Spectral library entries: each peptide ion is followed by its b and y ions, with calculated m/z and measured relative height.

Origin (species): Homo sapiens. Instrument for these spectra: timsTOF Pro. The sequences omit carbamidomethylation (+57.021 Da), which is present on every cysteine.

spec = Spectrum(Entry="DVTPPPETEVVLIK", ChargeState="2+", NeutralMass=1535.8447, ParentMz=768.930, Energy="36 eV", m_z=np.array([215.103,413.203,1027.603,1124.656,1221.709,1390.746]), abundance=np.array([0.861,0.819,0.778,1.000,0.764,0.556]), assignment=["b2","b4","y9","y10","y11","b13"])

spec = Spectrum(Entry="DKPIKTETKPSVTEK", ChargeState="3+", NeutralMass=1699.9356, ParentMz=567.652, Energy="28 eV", m_z=np.array([330.682,377.203,445.253,457.253,521.301,560.298,582.361,624.346,660.356,729.414,788.451,812.451,913.499,1018.542,1119.589,1247.684]), abundance=np.array([0.568,0.695,0.579,0.631,0.684,0.832,0.400,0.432,0.484,1.000,0.116,0.316,0.189,0.211,0.495,0.221]), assignment=["y6^2","y3","y8^2","b8^2","b9^2","y10^2","b5","y11^2","y6","y13^2","y7","b7","b8","y9","y10","y11"])

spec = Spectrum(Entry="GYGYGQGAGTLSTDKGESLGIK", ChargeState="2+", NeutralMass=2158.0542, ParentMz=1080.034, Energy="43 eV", m_z=np.array([646.377,831.493,1047.568,1405.753,1533.812]), abundance=np.array([1.000,0.508,0.431,0.338,0.308]), assignment=["y6","y8","y10","y14","y16"])

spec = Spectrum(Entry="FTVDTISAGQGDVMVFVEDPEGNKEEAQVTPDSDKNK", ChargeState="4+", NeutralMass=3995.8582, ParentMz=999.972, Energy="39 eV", m_z=np.array([348.192,389.251,452.722,463.219,564.266,677.350,706.337,764.383,803.389,835.420,904.437,993.474,1003.505,1077.521,1115.509,1165.043,1192.548,1238.577,1288.112,1291.616,1353.632,1460.686,1521.725,1617.249]), abundance=np.array([0.654,0.692,0.564,1.000,0.282,0.590,0.295,0.231,0.436,0.551,0.474,0.641,0.692,0.128,0.705,0.461,0.654,0.115,0.282,0.269,0.769,0.461,0.282,0.295]), assignment=["b3","y3","y8^2","b4","b5","b6","y6","b7","y7","b8","y8","y18^2","y9","b11","y20^2","y21^2","b12","y22^2","y23^2","b13","y24^2","y13","b15","y30^2"])

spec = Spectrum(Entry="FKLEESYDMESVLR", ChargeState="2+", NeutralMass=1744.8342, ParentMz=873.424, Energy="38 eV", m_z=np.array([276.171,387.271,389.255,474.303,518.297,603.346,647.340,734.372,734.387,849.413,1012.462,1012.477,1099.509,1228.551,1357.594,1359.577,1470.678]), abundance=np.array([1.000,0.753,0.617,0.333,0.556,0.111,0.716,0.111,0.432,0.123,0.481,0.444,0.901,0.271,0.309,0.543,0.938]), assignment=["b2","y3","b3","y4","b4","y5","b5","b6","y6","y7","b8","y8","y9","y10","y11","b11","y12"])

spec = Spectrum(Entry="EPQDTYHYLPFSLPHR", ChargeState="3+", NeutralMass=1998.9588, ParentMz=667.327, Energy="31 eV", m_z=np.array([305.177,355.161,378.711,409.231,427.238,436.183,483.780,517.714,522.315,565.311,574.256,609.347,622.783,633.841,734.299,756.415,765.896,823.410,853.468,871.358,887.439,935.965,966.552,1034.421,1129.615,1147.505,1266.674]), abundance=np.array([0.248,0.076,0.172,1.000,0.416,0.328,0.193,0.193,0.302,0.185,0.273,0.710,0.088,0.193,0.172,0.260,0.105,0.240,0.714,0.231,0.361,0.126,0.177,0.147,0.046,0.147,0.092]), assignment=["y5^2","b3","y6^2","y3","y7^2","b7^2","y8^2","b8^2","y4","y9^2","b9^2","y5","b10^2","y10^2","b6","y6","y12^2","y13^2","y7","b7","y14^2","y15^2","y8","b8","y9","b9","y10"])

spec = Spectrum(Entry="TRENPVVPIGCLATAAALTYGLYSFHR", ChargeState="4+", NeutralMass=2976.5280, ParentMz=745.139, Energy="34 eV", m_z=np.array([299.651,387.199,398.719,447.246,501.242,546.278,612.314,697.363,704.374,709.342,796.431,879.447,1006.568,1042.510,1091.559,1143.558,1327.679,1360.697,1398.716,1570.801]), abundance=np.array([0.525,0.137,0.438,0.800,0.900,0.375,0.538,1.000,0.538,0.575,0.500,0.112,0.312,0.625,0.688,0.513,0.225,0.262,0.488,0.688]), assignment=["b5^2","b3","b7^2","b8^2","b4","y4","b11^2","b6","b13^2","y5","b7","y7","b9","y8","y20^2","y9","y11","y25^2","y12","y14"])